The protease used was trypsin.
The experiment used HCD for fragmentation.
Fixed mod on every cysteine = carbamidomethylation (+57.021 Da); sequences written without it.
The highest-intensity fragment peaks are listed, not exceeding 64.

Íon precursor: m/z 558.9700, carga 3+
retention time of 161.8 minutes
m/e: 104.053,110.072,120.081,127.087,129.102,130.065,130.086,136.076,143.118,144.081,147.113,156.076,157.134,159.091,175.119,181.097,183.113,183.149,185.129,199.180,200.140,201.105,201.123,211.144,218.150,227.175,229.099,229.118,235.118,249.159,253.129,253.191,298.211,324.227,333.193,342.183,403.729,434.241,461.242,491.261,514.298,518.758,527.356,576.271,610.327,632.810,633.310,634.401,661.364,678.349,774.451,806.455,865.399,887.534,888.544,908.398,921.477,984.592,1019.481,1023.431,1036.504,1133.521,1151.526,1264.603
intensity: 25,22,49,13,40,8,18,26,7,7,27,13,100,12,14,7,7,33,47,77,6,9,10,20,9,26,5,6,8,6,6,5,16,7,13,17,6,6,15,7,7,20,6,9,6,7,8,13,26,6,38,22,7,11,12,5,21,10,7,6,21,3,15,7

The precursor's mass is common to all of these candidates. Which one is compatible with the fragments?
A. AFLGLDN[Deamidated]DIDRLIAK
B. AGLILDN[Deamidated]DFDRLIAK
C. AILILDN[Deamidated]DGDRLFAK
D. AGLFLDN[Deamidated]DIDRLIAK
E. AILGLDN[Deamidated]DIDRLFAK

Option C.

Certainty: highly likely, 90%
Ions assigned: 120.081 -> Imm-F, 129.102 -> y1-H2O, 130.086 -> y1-NH3, 147.113 -> y1, 157.134 -> a2, 183.113 -> y3++, 185.129 -> b2, 199.180 -> int(IL-CO), 200.140 -> y2-H2O, 201.123 -> y2-NH3, 218.150 -> y2, 227.175 -> int(IL), 229.118 -> int(LD), 298.211 -> b3, 403.729 -> y7++, 461.242 -> y8++, 518.758 -> y9++, 576.271 -> y10++, 632.810 -> y11++, 633.310 -> y11++ isotope, 634.401 -> y5, 806.455 -> y7, 921.477 -> y8, 1019.481 -> y9-NH3, 1036.504 -> y9, 1133.521 -> y10-H2O, 1151.526 -> y10, 1264.603 -> y11